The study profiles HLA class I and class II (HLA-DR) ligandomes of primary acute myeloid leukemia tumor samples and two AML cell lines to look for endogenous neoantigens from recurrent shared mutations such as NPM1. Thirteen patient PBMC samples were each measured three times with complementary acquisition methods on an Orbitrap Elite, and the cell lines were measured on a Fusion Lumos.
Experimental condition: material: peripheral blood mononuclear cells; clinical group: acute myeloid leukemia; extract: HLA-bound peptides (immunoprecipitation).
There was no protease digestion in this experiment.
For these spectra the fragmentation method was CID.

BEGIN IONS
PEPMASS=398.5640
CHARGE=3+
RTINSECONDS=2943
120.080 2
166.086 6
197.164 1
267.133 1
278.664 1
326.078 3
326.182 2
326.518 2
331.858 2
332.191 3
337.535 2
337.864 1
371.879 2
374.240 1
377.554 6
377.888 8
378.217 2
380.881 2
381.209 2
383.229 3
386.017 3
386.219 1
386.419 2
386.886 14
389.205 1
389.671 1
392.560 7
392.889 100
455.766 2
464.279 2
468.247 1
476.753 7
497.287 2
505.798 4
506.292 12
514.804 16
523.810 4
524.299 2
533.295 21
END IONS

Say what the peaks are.
m/z 166.086: y1
m/z 267.133: y2
m/z 476.753: y7^2
m/z 533.295: y8^2
m/z 464.279: b7^2
m/z 514.804: b8^2
m/z 455.766: b7-NH3^2
m/z 505.798: b8-H2O^2
m/z 506.292: b8-NH3^2
m/z 392.560: precursor-H2O^3
m/z 392.889: precursor-NH3^3
m/z 120.080: imm F

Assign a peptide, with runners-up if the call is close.
  KLWKRSQTF: good

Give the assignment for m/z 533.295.
The identity of the m/z 533.295 peak is y8^2: the last 8 residues (LWKRSQTF), charge 2+.

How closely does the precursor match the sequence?
Computed m/z 398.5645, giving -1.3 ppm error.

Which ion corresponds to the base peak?
The peak at m/z 392.889 comes from precursor-NH3^3, that is, the whole peptide after loss of ammonia.

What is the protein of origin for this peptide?
Torsin-1A-interacting protein 1 (TOR1AIP1, Q5JTV8), residues 385 to 393.